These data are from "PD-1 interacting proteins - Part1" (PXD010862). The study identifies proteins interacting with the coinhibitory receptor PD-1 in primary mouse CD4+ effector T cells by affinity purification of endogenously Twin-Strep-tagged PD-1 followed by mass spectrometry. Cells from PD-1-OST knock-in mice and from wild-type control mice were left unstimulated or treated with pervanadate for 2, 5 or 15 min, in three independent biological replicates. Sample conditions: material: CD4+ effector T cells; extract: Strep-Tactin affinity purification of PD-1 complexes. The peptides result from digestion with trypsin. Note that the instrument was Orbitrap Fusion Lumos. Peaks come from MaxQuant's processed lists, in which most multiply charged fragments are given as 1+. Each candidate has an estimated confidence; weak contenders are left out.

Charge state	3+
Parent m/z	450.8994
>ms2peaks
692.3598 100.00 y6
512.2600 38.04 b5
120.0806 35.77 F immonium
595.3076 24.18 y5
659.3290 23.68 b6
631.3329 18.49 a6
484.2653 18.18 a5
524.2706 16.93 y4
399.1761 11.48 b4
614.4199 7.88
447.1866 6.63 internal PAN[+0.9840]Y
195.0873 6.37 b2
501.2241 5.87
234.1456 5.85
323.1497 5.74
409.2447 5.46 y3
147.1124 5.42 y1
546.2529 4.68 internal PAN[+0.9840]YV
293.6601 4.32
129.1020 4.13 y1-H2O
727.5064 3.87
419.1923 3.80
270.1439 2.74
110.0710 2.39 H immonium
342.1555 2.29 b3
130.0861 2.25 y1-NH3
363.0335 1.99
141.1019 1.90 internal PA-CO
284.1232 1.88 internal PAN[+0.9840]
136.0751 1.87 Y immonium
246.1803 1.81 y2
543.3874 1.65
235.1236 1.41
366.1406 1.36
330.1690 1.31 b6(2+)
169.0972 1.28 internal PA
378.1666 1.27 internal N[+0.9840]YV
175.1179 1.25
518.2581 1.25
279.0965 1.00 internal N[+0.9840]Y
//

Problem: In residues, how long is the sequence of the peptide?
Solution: 12 residues long.

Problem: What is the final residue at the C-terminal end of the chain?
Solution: Residue: lysine (K).

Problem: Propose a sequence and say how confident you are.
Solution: GHFGLFPAN[+0.9840]YVK (prob. 0.99)

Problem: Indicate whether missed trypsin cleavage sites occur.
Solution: None present.

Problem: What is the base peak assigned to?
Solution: Identity of m/z 692.3598: y6 - the last 6 residues (PANYVK), charge 1+.

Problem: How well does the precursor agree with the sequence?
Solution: The calculated m/z is 450.8996, so the error is -0.3 ppm.

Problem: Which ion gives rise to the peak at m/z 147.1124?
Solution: At m/z 147.1124 the ion is y1, which denotes the last residue (K), charge 1+.